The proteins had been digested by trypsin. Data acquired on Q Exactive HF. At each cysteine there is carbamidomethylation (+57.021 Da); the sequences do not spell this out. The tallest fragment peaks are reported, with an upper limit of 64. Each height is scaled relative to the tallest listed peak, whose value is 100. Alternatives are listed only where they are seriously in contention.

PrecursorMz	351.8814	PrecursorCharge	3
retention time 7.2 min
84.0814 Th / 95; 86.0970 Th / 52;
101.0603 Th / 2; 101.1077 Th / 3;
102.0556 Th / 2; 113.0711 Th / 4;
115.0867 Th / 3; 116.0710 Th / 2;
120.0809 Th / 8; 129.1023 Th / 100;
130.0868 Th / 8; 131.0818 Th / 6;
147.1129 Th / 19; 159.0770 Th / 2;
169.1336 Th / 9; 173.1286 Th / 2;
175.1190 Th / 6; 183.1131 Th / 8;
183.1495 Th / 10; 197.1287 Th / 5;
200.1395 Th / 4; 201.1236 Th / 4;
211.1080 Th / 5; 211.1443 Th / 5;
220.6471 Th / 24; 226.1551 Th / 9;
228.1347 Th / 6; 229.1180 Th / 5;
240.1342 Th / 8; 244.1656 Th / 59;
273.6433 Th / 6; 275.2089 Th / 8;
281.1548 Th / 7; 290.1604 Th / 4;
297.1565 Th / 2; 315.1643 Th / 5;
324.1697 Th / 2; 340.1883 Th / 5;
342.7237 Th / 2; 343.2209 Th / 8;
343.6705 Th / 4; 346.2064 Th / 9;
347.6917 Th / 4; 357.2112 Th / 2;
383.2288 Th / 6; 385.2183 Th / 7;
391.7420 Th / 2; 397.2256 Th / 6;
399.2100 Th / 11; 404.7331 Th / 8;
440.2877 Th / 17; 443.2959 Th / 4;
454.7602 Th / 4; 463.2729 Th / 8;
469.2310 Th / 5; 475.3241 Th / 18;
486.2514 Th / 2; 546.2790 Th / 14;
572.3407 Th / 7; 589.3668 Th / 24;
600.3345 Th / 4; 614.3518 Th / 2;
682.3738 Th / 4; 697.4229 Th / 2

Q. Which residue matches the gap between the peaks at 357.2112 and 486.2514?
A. They sit 129.0402 apart, and that matches glutamate (E) (residue mass 129.0426).

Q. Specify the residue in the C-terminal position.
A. Lysine, K.

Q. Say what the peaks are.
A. 147.1129 y1, 244.1656 y2, 440.2877 y4, 220.6471 y4²⁺, 697.4229 y6, 463.2729 y8²⁺, 357.2112 b3, 486.2514 b4, 614.3518 b5, 129.1023 y1-H2O, 130.0868 y1-NH3, 226.1551 y2-H2O, 404.7331 y7-H2O²⁺, 454.7602 y8-NH3²⁺, 211.1443 b2-NH3, 340.1883 b3-NH3, 469.2310 b4-NH3, 347.6917 b6-NH3²⁺, 397.2256 b7-NH3²⁺, 101.1077 a1, 346.2064 precursor-NH3³⁺, 84.0814 immonium K-NH3, 102.0556 immonium E

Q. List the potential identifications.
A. KVEEKPVPK
Probability correct: 99%
Could also be: none in contention

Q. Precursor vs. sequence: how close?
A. Theory gives m/z 351.8816; the error is then -0.6 ppm.